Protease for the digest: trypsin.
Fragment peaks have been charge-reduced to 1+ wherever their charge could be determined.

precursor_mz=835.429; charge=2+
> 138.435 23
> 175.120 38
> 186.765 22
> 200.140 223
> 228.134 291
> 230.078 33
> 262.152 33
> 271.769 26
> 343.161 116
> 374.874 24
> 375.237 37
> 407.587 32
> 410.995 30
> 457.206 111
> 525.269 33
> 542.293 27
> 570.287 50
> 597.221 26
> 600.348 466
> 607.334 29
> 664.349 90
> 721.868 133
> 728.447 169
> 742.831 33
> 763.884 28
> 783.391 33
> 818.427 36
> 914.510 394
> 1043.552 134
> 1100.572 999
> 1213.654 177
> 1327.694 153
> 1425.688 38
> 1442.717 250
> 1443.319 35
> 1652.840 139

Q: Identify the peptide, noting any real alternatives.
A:
  NLDNLGEGEKPQLSR (prob. 99%)

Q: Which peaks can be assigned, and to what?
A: [(175.120, "y1"), (200.140, "a2"), (228.134, "b2"), (230.078, "int DN"), (262.152, "y2"), (343.161, "b3"), (375.237, "y3"), (457.206, "b4"), (542.293, "a5"), (570.287, "b5"), (600.348, "y5"), (607.334, "y11^2"), (664.349, "y12^2"), (721.868, "y13^2"), (728.447, "y6"), (914.510, "y8"), (1043.552, "y9"), (1100.572, "y10"), (1213.654, "y11"), (1327.694, "y12"), (1425.688, "y13-NH3"), (1442.717, "y13")]